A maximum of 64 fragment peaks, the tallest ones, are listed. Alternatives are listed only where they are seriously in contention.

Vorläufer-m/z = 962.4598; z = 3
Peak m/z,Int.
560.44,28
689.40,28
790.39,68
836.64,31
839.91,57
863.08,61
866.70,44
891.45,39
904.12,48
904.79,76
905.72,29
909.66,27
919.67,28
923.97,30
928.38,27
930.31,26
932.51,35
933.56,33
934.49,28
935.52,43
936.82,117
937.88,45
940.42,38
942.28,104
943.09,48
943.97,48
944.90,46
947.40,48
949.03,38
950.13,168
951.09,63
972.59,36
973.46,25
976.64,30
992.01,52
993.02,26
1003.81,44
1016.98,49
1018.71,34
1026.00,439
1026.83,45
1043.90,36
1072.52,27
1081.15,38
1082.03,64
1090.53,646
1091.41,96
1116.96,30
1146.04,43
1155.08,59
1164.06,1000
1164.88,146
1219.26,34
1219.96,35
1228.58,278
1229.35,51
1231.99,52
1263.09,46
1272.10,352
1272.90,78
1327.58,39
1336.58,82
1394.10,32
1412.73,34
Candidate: VDESEFEENEVYAIDIVTSTGEGKPK
Confidence: near certain, 99%
Chemical formula: C125H193N29O49; Calculated monoisotopic mass: 2884.3502 Da; Mass error: +2.6 ppm; Cleavages seen: 13 of 25; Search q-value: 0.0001; Observed mass: 2884.358 Da
Labelled peaks: [(560.44, "b5"), (790.39, "y15++"), (836.64, "b7"), (839.91, "y16++"), (904.79, "y9"), (905.72, "y9 isotope"), (942.28, "b16++"), (1003.81, "y10"), (1026.00, "y19++"), (1090.53, "y20++"), (1116.96, "y11"), (1164.06, "y21++"), (1228.58, "y22++"), (1231.99, "y12"), (1272.10, "y23++"), (1336.58, "y24++"), (1394.10, "y25++")]

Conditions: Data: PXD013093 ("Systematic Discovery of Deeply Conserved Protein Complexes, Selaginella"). Organism of origin: Selaginella moellendorffii. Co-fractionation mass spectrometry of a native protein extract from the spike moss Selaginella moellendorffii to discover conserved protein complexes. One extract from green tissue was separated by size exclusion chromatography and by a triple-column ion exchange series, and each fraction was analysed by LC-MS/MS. Conditions of this sample: run type: fraction series; material: green tissue; extract: native protein extract, size exclusion chromatography; fraction: SEC fraction 26. The protease here was trypsin. The mass spectrometer used for acquisition was Orbitrap Fusion Lumos. Fragments were measured at unit resolution, so match them within 0.5 m/z.